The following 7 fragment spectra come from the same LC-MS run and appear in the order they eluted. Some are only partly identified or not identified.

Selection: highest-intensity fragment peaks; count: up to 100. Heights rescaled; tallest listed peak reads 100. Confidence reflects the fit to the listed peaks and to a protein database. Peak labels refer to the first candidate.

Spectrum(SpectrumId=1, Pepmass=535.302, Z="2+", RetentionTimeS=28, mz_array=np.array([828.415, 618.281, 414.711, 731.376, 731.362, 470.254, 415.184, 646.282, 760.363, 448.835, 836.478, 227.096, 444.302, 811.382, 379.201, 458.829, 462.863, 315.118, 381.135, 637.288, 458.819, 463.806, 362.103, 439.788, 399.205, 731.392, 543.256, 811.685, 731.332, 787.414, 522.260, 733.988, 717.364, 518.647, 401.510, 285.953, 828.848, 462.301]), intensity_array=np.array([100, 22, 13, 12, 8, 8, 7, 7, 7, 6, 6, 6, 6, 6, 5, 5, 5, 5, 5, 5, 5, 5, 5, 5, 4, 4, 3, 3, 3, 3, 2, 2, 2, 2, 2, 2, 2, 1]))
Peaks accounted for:
828.415: y7
618.281: y5
414.711: y7++
731.362: y6
470.254: y8-NH3++
811.382: y7-NH3
543.256: y4-H2O
ID: LKPLGE[Carbamidomethyl]AER
Certainty: 20%
Lower-ranked matches: LKPLGEAE[Carbamidomethyl]R (prob. 20%); anything else (prob. 60%)
The peaks do not settle the modification site.

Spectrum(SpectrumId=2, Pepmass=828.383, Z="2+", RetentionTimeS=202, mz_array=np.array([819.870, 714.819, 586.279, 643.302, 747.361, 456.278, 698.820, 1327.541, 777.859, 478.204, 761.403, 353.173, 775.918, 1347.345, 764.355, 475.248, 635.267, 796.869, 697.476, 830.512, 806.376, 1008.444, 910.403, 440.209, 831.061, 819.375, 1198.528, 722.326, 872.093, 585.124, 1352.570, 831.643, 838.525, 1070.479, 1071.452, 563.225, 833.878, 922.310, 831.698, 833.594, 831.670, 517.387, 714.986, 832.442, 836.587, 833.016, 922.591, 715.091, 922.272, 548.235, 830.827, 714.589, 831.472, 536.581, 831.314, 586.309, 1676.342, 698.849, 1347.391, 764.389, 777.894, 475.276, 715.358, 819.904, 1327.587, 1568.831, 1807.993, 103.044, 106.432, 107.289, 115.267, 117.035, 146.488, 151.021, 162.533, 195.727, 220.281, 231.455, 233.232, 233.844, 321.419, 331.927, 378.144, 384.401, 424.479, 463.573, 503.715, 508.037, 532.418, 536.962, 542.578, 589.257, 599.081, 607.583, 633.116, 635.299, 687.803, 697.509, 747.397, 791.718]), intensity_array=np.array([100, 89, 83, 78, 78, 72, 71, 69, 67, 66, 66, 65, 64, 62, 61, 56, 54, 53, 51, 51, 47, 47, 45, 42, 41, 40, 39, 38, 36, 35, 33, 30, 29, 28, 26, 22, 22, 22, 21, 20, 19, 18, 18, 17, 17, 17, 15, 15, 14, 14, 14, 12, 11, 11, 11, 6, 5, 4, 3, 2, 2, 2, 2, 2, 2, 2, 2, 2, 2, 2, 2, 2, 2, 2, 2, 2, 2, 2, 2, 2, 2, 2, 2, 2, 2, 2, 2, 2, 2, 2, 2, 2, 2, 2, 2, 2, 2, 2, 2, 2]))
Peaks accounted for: none made
ID: unknown

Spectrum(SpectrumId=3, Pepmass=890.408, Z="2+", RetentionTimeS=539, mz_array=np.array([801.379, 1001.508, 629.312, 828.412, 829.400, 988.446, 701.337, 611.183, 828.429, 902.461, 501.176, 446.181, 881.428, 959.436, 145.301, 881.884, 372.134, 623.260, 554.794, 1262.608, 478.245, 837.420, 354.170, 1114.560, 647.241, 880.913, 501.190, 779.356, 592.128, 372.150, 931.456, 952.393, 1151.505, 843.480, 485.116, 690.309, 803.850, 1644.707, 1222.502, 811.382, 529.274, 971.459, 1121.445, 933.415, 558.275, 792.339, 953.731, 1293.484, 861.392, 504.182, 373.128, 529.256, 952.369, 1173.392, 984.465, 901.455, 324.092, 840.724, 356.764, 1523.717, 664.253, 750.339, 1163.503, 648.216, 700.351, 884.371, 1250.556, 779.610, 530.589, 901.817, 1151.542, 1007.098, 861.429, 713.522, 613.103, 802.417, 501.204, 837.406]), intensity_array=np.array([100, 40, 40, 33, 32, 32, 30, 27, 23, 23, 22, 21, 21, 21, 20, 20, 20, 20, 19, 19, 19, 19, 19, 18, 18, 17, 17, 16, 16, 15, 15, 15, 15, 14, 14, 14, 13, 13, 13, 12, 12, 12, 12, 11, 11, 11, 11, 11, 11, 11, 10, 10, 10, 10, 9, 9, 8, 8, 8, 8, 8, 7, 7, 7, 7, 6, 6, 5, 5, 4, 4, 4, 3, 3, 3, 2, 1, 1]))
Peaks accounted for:
629.312: b6
988.446: y8
828.429: y7
881.884: p-NH3++
952.393: b8
1151.505: y9
811.382: y7-NH3
558.275: b5
1163.503: b10
ID: [Carbamidomethyl]-IGC[Carbamidomethyl]GIAYC[Carbamidomethyl]PNQDNLK
Certainty: 40%
Lower-ranked matches: anything else (prob. 60%)

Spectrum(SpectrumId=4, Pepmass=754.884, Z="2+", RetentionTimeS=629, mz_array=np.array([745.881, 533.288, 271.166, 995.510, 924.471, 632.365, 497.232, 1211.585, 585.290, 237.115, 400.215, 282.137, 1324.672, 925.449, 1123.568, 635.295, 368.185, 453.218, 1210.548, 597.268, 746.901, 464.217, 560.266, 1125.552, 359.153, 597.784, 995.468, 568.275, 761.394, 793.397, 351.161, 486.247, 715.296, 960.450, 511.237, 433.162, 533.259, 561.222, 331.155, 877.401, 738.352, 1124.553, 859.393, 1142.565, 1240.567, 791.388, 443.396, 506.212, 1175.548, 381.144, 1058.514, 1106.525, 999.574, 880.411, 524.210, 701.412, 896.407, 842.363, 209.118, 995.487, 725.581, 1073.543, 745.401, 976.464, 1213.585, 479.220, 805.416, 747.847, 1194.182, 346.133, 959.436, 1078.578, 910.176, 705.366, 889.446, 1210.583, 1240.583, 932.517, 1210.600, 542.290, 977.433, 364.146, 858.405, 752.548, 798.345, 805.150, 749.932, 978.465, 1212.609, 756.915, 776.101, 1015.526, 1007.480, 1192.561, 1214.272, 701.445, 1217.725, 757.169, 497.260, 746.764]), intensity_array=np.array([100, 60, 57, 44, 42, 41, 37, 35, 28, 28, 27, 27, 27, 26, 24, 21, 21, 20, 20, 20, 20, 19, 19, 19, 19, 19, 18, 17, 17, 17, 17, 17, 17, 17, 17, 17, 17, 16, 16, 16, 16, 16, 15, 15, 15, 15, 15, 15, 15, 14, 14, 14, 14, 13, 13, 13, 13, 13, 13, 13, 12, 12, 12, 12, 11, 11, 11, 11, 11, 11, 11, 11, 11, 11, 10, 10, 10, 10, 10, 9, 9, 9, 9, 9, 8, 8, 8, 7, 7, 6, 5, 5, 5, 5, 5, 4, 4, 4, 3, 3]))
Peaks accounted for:
745.881: p-H2O++
533.288: y5
995.510: y9
924.471: y8
632.365: y6
497.232: b4-NH3
585.290: b5
1123.568: y10
568.275: b5-NH3
761.394: y7
331.155: y3-H2O
877.401: b7
859.393: b7-H2O
1142.565: b10-H2O
1106.525: y10-NH3
976.464: b8
959.436: b8-NH3
1210.600: y11
978.465: y9-NH3
1192.561: y11-H2O
ID: [Carbamidomethyl]-QISQAYEVLADSK
Certainty: 70%
Lower-ranked matches: anything else (prob. 30%)

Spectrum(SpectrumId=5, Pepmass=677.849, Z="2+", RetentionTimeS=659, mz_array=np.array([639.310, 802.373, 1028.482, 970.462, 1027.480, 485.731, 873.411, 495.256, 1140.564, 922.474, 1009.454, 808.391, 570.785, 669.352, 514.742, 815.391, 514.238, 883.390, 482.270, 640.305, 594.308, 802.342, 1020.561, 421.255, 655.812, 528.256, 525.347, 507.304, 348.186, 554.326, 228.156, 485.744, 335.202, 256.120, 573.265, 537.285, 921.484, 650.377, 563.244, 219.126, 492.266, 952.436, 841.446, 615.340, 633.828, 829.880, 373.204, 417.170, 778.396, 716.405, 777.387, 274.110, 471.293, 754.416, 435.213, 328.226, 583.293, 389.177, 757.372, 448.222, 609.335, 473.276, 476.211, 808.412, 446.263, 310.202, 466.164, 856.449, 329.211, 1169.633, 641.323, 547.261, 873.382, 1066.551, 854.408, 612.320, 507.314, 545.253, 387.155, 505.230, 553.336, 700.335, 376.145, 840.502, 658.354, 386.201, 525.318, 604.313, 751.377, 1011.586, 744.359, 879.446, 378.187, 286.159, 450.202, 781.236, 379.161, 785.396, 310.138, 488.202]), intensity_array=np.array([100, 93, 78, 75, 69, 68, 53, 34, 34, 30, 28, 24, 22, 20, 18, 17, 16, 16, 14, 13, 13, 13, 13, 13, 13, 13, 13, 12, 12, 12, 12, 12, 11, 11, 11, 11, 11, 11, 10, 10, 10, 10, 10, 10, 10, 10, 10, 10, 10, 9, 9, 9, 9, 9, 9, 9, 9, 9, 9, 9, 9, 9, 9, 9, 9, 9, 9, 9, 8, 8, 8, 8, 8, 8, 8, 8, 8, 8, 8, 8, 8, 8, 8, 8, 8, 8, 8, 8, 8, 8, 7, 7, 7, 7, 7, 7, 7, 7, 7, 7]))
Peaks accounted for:
639.310: y6
802.373: y7
1028.482: y10 isotope
970.462: y9
1027.480: y10
485.731: y9++
873.411: y8
495.256: y4
1140.564: y11
1009.454: y10-H2O
570.785: y11++
669.352: p-NH3++
514.742: y10++ isotope
514.238: y10++
573.265: int(PAYGSP)
952.436: y9-H2O
716.405: b7
328.226: b3
476.211: int(PAYGS)
553.336: b6
379.161: int(AYGS)
ID: TLLGPAYGSPIEH
Certainty: 99%
Modified residues: none; Intensity explained: 49%; Cleavages seen: 7 of 12; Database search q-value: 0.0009

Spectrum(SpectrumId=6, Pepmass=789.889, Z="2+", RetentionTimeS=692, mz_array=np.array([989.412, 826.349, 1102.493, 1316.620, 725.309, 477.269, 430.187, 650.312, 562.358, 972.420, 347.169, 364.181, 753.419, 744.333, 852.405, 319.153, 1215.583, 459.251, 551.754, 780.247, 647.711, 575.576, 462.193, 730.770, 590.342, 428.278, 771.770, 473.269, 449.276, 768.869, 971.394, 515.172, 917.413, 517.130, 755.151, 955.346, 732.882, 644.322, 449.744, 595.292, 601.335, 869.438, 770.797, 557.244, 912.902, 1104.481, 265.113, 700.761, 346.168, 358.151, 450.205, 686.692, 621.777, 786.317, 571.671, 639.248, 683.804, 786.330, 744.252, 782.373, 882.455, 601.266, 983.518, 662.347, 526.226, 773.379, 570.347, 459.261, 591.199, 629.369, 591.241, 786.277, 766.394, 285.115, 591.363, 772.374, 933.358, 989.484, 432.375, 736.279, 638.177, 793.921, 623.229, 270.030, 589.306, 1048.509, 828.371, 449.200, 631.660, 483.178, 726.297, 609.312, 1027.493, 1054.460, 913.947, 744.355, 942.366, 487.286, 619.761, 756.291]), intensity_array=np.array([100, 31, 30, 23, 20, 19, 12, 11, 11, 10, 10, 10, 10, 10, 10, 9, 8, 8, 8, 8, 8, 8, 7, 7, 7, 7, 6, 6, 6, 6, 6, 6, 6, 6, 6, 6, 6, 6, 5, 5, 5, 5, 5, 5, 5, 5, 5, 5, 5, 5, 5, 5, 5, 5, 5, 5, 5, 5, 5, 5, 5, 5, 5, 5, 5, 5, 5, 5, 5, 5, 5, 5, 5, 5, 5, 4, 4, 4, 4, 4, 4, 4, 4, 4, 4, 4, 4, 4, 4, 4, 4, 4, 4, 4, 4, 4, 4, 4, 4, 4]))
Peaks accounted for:
989.412: y8
826.349: y7
1102.493: y9
1316.620: y11
725.309: y6
477.269: b4
430.187: y4-H2O
650.312: y11-NH3++
562.358: a5
364.181: b3
753.419: b6
319.153: y3
1215.583: y10
551.754: y9++
590.342: b5
971.394: y8-H2O
346.168: b3-H2O
459.261: b4-H2O
ID: YVTLIYTNYEN[Deamidated]GK
Certainty: 95%
Modified residues: deamidation on N11; Intensity explained: 43%; Cleavages seen: 7 of 12

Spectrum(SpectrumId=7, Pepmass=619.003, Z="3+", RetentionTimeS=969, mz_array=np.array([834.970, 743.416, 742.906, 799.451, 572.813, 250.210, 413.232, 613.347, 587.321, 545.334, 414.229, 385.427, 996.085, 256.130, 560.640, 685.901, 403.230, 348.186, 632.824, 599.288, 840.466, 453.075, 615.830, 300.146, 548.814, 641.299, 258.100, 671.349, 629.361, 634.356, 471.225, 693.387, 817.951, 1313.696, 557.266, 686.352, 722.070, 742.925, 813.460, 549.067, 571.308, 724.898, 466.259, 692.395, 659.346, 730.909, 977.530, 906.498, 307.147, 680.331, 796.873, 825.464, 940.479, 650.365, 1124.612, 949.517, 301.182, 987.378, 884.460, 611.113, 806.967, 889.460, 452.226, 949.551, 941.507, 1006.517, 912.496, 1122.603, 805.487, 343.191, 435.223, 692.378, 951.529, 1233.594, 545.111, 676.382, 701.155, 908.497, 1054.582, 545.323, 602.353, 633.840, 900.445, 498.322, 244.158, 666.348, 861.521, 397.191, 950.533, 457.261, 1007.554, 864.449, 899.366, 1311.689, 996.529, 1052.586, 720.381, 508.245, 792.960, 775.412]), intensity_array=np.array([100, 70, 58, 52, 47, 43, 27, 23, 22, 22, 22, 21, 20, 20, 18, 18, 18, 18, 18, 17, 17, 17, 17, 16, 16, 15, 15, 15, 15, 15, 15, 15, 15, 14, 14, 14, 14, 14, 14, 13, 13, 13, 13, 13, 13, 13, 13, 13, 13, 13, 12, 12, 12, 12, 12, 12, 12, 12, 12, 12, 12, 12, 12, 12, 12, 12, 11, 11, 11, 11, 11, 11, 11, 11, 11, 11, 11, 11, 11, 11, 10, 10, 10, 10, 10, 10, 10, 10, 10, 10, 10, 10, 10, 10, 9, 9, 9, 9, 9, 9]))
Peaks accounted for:
834.970: y15++
742.906: y13++
799.451: y14++
545.334: y5
414.229: y4-H2O
466.259: y9-H2O++
692.395: y6
949.551: y9
805.487: y7
676.382: y12-H2O++
ID: GEALDLLH[Carbamidomethyl]GSLFLSTPK
Certainty: 25%
Lower-ranked matches: GEALD[Carbamidomethyl]LLHGSLFLSTPK (prob. 10%); anything else (prob. 65%)
The peaks do not settle the modification site.

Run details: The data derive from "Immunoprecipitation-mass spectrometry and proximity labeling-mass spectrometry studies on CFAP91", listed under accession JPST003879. The biological source of the sample is Mus musculus. Experimental condition: method: nanoLC-MS/MS, timsTOF Pro. Proteins were subjected to digestion with trypsin.